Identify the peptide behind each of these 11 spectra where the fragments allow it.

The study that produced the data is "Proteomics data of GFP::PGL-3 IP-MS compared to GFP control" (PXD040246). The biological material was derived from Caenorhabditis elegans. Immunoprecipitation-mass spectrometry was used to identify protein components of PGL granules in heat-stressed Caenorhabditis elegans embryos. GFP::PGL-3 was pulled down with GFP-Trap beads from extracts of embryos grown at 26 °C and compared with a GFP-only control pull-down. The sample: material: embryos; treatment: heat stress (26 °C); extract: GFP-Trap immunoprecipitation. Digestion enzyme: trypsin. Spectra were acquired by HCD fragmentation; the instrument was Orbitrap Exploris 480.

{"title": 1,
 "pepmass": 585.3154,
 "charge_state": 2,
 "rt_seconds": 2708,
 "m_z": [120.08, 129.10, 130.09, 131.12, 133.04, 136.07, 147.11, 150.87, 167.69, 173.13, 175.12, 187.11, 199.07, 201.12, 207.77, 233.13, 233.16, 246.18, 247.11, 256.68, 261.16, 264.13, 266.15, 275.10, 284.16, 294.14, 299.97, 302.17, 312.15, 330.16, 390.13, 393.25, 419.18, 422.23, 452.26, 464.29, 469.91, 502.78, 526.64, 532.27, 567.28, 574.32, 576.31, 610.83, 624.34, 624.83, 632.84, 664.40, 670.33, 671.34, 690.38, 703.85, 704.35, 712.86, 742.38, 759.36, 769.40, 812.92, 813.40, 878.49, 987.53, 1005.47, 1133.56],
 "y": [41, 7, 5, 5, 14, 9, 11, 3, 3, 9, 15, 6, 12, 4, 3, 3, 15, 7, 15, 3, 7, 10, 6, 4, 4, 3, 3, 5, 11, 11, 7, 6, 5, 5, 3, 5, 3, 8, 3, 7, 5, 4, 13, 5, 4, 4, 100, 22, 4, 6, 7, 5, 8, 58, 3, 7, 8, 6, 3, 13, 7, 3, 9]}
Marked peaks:
120.08	imm(F)
129.10	y1-H2O
130.09	y1-NH3
136.07	imm(Y)
147.11	y1
246.18	y2
264.13	a2
275.10	b2-NH3
390.13	b3-NH3
393.25	y3
464.29	y4
576.31	p-H2O^2
664.40	y6
759.36	b7-H2O
878.49	y8
Likeliest peptide: QYDVSLAFVK (0.95)
Calculated monoisotopic mass: 1168.6128 Da

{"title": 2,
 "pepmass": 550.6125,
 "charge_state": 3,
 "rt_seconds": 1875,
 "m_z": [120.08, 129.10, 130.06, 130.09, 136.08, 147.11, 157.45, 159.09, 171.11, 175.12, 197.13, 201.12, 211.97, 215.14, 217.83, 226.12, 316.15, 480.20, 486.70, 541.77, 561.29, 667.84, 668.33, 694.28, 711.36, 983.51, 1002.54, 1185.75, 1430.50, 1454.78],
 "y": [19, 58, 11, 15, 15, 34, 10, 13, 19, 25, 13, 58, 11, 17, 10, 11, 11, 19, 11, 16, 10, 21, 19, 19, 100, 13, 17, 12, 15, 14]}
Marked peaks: none made
Likeliest peptide: no reliable match

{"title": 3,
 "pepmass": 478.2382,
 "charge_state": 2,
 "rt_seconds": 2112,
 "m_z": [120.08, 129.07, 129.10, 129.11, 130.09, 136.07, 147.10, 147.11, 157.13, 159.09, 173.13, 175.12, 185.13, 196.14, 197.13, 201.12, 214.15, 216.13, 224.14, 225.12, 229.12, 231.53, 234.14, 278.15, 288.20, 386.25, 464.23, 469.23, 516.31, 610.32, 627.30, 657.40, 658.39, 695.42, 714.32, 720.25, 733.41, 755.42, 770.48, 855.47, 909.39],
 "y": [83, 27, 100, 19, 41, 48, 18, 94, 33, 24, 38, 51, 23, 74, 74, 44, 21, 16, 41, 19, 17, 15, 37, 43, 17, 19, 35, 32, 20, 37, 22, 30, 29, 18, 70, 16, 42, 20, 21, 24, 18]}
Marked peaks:
129.10	y1-H2O
130.09	y1-NH3
136.07	imm(Y)
147.11	y1
159.09	imm(W)
214.15	a2
224.14	b2-H2O
225.12	b2-NH3
278.15	y2
464.23	y3
469.23	p-H2O^2
627.30	y4
714.32	y5
Likeliest peptide: QISYWMK (0.95)
Calculated monoisotopic mass: 954.4633 Da

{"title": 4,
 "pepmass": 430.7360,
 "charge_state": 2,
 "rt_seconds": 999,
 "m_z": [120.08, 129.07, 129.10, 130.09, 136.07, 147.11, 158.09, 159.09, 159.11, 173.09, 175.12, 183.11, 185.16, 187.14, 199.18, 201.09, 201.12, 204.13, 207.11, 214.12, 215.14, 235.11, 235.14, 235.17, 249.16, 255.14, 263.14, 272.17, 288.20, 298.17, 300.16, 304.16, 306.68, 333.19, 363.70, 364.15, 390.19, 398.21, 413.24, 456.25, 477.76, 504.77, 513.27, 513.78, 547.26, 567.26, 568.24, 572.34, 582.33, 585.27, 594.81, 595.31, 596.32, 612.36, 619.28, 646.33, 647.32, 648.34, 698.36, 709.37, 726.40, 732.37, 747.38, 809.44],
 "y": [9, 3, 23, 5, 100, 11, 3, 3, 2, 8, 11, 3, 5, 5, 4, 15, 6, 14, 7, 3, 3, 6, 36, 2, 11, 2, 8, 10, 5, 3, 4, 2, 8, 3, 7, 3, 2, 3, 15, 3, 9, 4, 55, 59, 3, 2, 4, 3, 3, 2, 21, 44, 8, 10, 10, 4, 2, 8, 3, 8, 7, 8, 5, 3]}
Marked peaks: none made
Likeliest peptide: unknown

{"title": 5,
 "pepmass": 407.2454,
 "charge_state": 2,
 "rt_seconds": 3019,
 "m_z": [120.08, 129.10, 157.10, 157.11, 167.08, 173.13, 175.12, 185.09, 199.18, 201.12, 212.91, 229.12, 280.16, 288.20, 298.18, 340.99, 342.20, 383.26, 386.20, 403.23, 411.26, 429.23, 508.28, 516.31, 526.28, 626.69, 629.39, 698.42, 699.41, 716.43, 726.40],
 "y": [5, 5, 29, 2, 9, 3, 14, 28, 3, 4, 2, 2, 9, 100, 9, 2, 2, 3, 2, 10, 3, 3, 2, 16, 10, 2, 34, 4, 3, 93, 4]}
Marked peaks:
173.13	a2
175.12	y1
201.12	b2
229.12	internal VE
280.16	b3-H2O
288.20	y2
298.18	b3
342.20	internal VEL
508.28	b5-H2O
516.31	y4
526.28	b5
Likeliest peptide: SIPVELR (0.35)

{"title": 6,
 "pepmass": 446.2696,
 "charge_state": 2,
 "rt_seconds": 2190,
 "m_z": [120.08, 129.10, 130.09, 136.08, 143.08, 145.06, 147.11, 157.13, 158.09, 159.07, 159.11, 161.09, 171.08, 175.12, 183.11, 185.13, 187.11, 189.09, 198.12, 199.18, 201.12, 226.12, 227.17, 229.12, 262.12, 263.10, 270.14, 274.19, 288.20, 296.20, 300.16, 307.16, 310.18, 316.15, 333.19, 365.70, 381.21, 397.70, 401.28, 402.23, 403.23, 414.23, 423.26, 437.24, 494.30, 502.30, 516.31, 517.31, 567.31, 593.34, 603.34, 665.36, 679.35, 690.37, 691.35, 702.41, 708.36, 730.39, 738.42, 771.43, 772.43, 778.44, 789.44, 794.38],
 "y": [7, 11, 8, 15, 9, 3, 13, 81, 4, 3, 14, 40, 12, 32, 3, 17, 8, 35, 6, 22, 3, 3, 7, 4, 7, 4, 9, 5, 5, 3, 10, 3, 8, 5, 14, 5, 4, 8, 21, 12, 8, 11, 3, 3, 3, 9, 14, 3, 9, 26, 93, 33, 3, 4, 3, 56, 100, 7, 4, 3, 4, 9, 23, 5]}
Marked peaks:
136.08	imm(Y)
158.09	y1-NH3
175.12	y1
199.18	a2
227.17	b2
381.21	y6-NH3^2
403.23	y3
502.30	y4
665.36	y5
778.44	y6
Likeliest peptide: ILYVIDR (0.85)
Calculated monoisotopic mass: 890.5226 Da

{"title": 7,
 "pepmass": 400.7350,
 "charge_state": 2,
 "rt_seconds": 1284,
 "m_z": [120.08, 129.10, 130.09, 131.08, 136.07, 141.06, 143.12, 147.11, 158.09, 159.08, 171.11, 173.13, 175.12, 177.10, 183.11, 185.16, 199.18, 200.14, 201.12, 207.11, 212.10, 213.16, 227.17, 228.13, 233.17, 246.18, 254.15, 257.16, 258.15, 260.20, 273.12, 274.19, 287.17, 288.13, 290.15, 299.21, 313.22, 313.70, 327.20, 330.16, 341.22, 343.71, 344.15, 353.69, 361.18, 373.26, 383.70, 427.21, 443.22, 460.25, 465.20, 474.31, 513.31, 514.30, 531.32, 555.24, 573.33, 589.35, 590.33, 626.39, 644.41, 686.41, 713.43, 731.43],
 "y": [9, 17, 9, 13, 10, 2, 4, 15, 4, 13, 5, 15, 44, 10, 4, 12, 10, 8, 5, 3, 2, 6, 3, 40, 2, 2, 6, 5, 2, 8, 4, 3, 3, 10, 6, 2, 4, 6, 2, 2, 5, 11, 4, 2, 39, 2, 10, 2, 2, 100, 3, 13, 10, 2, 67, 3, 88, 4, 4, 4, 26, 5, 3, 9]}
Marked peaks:
143.12	internal GI-CO
158.09	y1-NH3
171.11	internal GI
175.12	y1
185.16	internal IV-CO
199.18	internal II-CO
200.14	a3
213.16	internal IV
227.17	internal II
228.13	b3
273.12	y2-NH3
287.17	y5^2
290.15	y2
313.22	a4
341.22	b4
344.15	y3-NH3
361.18	y3
443.22	y4-NH3
460.25	y4
573.33	y5
686.41	y6
Likeliest peptide: GGIIVADR (0.98)
Calculated monoisotopic mass: 799.4552 Da

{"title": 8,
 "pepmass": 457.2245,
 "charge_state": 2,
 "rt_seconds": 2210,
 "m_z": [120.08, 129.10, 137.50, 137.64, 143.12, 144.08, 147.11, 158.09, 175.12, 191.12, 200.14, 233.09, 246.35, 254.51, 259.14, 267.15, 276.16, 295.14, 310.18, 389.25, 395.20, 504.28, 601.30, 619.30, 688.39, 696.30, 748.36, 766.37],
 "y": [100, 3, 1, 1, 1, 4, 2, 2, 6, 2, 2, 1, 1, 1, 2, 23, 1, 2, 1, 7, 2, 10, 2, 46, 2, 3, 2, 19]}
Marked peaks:
120.08	imm(F)
129.10	y1-H2O
147.11	y1
267.15	a2
295.14	b2
504.28	y4
601.30	y5-H2O
619.30	y5
748.36	y6-H2O
766.37	y6
Likeliest peptide: FFDNDKK (0.70)

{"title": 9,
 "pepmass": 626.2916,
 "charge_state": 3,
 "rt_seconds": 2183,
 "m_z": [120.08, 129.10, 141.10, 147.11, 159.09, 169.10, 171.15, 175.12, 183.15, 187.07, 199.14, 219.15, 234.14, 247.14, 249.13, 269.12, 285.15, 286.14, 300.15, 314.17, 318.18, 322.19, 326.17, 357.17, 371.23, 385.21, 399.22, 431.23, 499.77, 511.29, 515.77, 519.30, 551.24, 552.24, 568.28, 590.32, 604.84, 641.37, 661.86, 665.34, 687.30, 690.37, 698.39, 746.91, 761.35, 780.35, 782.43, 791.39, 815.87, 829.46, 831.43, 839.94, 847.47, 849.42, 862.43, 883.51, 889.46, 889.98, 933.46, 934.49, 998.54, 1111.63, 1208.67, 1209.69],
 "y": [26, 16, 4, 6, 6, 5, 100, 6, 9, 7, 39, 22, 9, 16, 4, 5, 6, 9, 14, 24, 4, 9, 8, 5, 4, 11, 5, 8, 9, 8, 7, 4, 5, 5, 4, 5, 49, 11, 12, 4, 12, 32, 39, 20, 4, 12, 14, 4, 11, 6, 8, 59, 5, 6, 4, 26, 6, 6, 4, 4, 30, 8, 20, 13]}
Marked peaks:
120.08	imm(F)
129.10	y1-H2O
147.11	y1
159.09	imm(W)
219.15	a2
234.14	y2
247.14	b2
318.18	b3
551.24	y5
687.30	y13^2
780.35	y14^2
815.87	y15^2
849.42	y8
Likeliest peptide: VFAWGSNEHGQLGMESK (0.90)
Calculated monoisotopic mass: 1875.8574 Da

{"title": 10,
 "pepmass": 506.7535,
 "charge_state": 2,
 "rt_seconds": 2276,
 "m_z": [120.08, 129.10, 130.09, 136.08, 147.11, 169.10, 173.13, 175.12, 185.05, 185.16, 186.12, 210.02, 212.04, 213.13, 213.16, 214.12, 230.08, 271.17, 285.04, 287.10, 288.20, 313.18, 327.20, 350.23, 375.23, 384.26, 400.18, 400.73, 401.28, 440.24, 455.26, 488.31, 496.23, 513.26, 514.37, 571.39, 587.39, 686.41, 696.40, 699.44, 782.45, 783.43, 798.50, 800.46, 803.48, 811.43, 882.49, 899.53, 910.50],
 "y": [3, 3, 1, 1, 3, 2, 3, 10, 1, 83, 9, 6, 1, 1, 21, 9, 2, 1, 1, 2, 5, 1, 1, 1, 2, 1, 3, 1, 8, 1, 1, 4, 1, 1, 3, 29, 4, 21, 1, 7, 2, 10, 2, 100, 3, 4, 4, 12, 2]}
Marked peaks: none made
Likeliest peptide: unknown

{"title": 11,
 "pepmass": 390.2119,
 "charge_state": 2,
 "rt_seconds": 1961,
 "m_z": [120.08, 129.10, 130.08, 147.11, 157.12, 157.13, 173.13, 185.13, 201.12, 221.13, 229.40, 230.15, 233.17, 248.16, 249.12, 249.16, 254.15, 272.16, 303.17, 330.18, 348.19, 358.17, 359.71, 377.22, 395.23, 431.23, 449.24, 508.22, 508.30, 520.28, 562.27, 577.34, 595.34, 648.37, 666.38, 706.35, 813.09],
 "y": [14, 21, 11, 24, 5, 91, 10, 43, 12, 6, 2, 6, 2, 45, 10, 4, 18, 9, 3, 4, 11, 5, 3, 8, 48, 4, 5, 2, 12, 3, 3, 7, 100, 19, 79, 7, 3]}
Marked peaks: none made
Likeliest peptide: unidentified